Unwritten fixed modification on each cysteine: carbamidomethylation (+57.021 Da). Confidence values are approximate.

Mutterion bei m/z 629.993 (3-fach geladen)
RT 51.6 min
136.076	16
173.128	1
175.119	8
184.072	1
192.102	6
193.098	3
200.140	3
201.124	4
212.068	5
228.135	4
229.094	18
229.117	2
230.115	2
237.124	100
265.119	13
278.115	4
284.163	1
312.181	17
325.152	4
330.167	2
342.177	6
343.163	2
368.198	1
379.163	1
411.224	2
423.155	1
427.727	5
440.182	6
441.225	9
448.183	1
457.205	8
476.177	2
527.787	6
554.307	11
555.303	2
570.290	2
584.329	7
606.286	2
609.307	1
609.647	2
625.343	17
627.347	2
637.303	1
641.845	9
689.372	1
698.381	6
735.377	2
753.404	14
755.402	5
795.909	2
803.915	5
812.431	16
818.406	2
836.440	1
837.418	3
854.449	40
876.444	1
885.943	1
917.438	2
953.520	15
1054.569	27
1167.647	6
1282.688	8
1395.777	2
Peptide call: TYNNLDITVTQALQ[+0.9840]HR
Estimated confidence: confident
Intensity explained: 89%
Backbone bonds with an ion: 14 of 15
Protein match: 5'-AMP-activated protein kinase subunit gamma-2 (PRKAG2, Q9UGJ0)
Protein positions: 486-501
Organism: Homo sapiens
Order not shown by the fragments: T1-Y2
Matched peaks: 136.076 is immonium Y; 173.128 is TV-CO internal; 175.119 is y1; 200.140 is NL-CO internal; 201.124 is TV internal; 228.135 is NL internal; 229.094 is NN internal; 230.115 is TQ internal; 237.124 is a2; 265.119 is b2; 278.115 is YN internal; 312.181 is y2; 330.167 is DIT internal; 342.177 is NNL internal; 343.163 is NLD internal; 379.163 is b3; 427.727 is y7 2+; 441.225 is y3; 457.205 is NNLD internal; 476.177 is b4-NH3; 527.787 is y9 2+; 554.307 is y4; 584.329 is y10 2+; 606.286 is b5; 625.343 is y5; 641.845 is y11 2+; 689.372 is y12-H2O 2+; 698.381 is y12 2+; 753.404 is y6; 755.402 is y13 2+; 803.915 is y14-NH3 2+; 812.431 is y14 2+; 836.440 is y7-H2O; 837.418 is y7-NH3; 854.449 is y7; 917.438 is b8-H2O; 953.520 is y8; 1054.569 is y9; 1167.647 is y10; 1282.688 is y11; 1395.777 is y12

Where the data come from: Sample from Homo sapiens. Protease used: trypsin. Peptides were fragmented with HCD.